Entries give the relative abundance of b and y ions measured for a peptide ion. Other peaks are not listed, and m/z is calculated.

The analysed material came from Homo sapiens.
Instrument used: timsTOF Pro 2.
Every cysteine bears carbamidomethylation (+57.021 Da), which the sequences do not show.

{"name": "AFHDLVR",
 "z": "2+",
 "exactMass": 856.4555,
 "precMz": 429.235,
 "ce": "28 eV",
 "data": [[219.1128, 100, "b2"], [356.1717, 60, "b3"], [387.2714, 48, "y3"], [471.1987, 52, "b4"], [502.2984, 60, "y4"], [584.2827, 9, "b5"], [639.3573, 69, "y5"], [683.3511, 7, "b6"], [786.4257, 10, "y6"]]}

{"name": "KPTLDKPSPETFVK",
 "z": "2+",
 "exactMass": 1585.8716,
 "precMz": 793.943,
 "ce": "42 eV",
 "data": [[393.2496, 34, "y3"], [440.2867, 100, "b4"], [494.2973, 48, "y4"], [555.3137, 70, "b5"], [683.4086, 14, "b6"], [720.3926, 52, "y6"], [780.4614, 32, "b7"], [807.4247, 27, "y7"], [867.4935, 47, "b8"], [904.4775, 56, "y8"], [1032.5724, 40, "y9"], [1093.5887, 34, "b10"], [1147.5994, 31, "y10"], [1194.6365, 20, "b11"], [1260.6835, 62, "y11"], [1341.7048, 21, "b12"], [1361.7311, 58, "y12"]]}

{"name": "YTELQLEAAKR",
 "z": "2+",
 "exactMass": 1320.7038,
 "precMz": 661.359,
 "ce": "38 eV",
 "data": [[265.1183, 63, "b2"], [445.2881, 87, "y4"], [574.3307, 100, "y5"], [635.3035, 53, "b5"], [687.4148, 47, "y6"], [815.4734, 75, "y7"], [877.4302, 55, "b7"], [928.5574, 50, "y8"], [948.4673, 54, "b8"], [1057.6000, 63, "y9"]]}

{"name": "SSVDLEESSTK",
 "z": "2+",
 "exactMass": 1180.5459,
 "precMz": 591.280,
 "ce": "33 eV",
 "data": [[389.1667, 59, "b4"], [551.2672, 81, "y5"], [680.3098, 100, "y6"], [793.3938, 44, "y7"], [908.4207, 77, "y8"], [1007.4891, 44, "y9"]]}

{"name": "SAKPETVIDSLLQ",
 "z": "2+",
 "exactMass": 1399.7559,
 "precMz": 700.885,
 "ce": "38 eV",
 "data": [[260.1605, 90, "y2"], [287.1714, 100, "b3"], [373.2445, 49, "y3"], [513.2667, 82, "b5"], [575.3035, 55, "y5"], [614.3144, 76, "b6"], [688.3876, 48, "y6"], [713.3828, 98, "b7"], [826.4669, 47, "b8"], [941.4938, 91, "b9"], [1028.5259, 36, "b10"], [1114.5990, 52, "y10"], [1141.6100, 79, "b11"], [1254.6940, 26, "b12"]]}

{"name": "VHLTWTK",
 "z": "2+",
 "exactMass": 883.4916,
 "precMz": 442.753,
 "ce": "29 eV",
 "data": [[350.2187, 87, "b3"], [434.2398, 44, "y3"], [451.2664, 60, "b4"], [535.2875, 90, "y4"], [637.3456, 100, "b5"], [648.3715, 75, "y5"], [785.4305, 63, "y6"]]}

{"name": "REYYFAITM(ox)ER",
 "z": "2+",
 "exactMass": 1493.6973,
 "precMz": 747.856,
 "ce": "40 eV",
 "data": [[304.1616, 65, "y2"], [830.3832, 100, "b6"], [883.4342, 46, "y7"], [943.4672, 92, "b7"], [1044.5149, 86, "b8"], [1320.5929, 23, "b10"], [1338.6035, 43, "y10"]]}

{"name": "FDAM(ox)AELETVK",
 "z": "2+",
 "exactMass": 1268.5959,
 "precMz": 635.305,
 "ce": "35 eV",
 "data": [[334.1397, 49, "b3"], [347.2289, 93, "y3"], [476.2715, 57, "y4"], [481.1751, 47, "b4"], [552.2123, 33, "b5"], [589.3555, 100, "y5"], [718.3981, 71, "y6"], [789.4352, 98, "y7"], [794.3389, 68, "b7"], [923.3815, 38, "b8"], [936.4706, 69, "y8"], [1007.5078, 41, "y9"], [1122.5347, 41, "y10"]]}

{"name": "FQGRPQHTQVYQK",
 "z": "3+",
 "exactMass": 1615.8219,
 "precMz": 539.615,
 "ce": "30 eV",
 "data": [[357.6877, 43, "b6^2"], [438.2347, 24, "y3"], [489.2568, 40, "b4"], [537.3031, 19, "y4"], [540.7703, 58, "b9^2"], [564.7935, 46, "y9^2"], [590.3045, 41, "b10^2"], [671.3547, 100, "y11^2"], [671.8362, 6, "b11^2"], [714.3682, 26, "b6"], [735.3840, 51, "y12^2"], [735.8655, 47, "b12^2"], [851.4271, 31, "b7"], [903.4683, 28, "y7"], [952.4748, 42, "b8"], [1080.5333, 13, "b9"]]}

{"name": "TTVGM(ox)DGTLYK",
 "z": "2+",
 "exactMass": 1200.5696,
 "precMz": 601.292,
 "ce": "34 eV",
 "data": [[310.1761, 46, "y2"], [359.1925, 35, "b4"], [506.2279, 53, "b5"], [524.3079, 33, "y4"], [581.3293, 56, "y5"], [678.2763, 42, "b7"], [696.3563, 73, "y6"], [779.3240, 23, "b8"], [843.3917, 35, "y7"], [892.4081, 30, "b9"], [900.4131, 100, "y8"], [999.4816, 18, "y9"], [1055.4714, 87, "b10"], [1100.5293, 38, "y10"]]}

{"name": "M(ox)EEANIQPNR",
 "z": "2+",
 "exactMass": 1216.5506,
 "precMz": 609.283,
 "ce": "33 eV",
 "data": [[277.0853, 57, "b2"], [386.2146, 51, "y3"], [406.1279, 79, "b3"], [477.1650, 45, "b4"], [514.2732, 62, "y4"], [591.2079, 25, "b5"], [627.3573, 36, "y5"], [704.2920, 43, "b6"], [741.4002, 46, "y6"], [812.4373, 100, "y7"], [832.3505, 53, "b7"], [941.4799, 77, "y8"], [1070.5225, 47, "y9"]]}

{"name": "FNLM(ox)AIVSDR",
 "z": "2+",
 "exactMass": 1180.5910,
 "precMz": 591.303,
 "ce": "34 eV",
 "data": [[476.2463, 97, "y4"], [589.3304, 48, "y5"], [660.3675, 100, "y6"], [807.4029, 72, "y7"], [920.4870, 51, "y8"], [1007.4866, 80, "b9"]]}

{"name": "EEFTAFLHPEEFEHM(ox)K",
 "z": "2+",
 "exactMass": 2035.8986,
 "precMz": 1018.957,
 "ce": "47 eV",
 "data": [[294.1482, 53, "y2"], [431.2071, 78, "y3"], [560.2497, 62, "y4"], [578.2457, 22, "b5"], [707.3181, 38, "y5"], [725.3141, 42, "b6"], [838.3981, 35, "b7"], [975.4570, 52, "b8"], [1062.4561, 29, "y8"], [1199.5150, 100, "y9"], [1201.5524, 54, "b10"], [1312.5990, 58, "y10"], [1459.6675, 41, "y11"], [1530.7046, 20, "y12"]]}